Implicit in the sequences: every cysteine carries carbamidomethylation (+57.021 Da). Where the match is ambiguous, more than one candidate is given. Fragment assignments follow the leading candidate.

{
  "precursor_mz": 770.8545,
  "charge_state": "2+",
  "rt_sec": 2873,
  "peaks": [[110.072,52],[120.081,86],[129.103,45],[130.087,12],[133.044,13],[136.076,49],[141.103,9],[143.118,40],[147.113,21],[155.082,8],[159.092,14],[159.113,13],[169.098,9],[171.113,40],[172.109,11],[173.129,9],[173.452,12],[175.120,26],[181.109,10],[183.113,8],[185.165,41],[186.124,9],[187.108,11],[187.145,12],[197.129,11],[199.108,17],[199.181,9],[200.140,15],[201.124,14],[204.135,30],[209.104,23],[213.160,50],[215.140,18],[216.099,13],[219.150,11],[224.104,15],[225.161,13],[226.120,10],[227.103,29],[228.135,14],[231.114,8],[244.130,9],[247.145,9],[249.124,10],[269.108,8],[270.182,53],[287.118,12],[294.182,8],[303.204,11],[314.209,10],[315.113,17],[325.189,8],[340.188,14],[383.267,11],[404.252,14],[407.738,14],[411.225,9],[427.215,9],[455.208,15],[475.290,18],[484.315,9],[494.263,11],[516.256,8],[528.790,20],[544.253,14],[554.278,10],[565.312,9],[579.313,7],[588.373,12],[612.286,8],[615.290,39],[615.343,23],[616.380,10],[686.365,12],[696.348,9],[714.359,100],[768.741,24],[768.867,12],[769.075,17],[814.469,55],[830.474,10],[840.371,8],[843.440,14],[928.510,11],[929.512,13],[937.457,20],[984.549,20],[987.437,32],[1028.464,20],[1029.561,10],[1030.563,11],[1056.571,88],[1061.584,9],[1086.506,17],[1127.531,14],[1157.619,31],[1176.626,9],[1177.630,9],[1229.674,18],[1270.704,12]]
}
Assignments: 120.081 -> immonium F, 110.072 -> immonium H, 136.076 -> immonium Y, 987.437 -> y7, 175.120 -> y1, 1086.506 -> y8, 455.208 -> b4, 133.044 -> immonium C(cam), 159.113 -> a2, 187.108 -> b2, 554.278 -> b5, 427.215 -> a4, 565.312 -> y4, 169.098 -> b2-H2O, 612.286 -> y9++, 840.371 -> y6
Putative IDs:
1) SVMHVFCDLYNR	very high
PTMs: only the fixed ones | Theoretical neutral mass: 1539.6963 Da | Precursor mass error: -1.2 ppm | Intensity explained: 19% | Bonds covered: 7 of 11 | Measured neutral mass: 1539.694 Da

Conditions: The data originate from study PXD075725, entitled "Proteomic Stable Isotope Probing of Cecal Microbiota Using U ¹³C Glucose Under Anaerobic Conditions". Recorded for this sample: organism: mouse cecal microbiota; treatment: 100% U-13C glucose labelling; medium: deoxygenated M9 medium with 0.3 g/L sodium thioglycolate; setting: anaerobic incubation. The proteins had been digested by trypsin. Acquisition details: instrument Orbitrap Fusion Lumos, fragmentation HCD.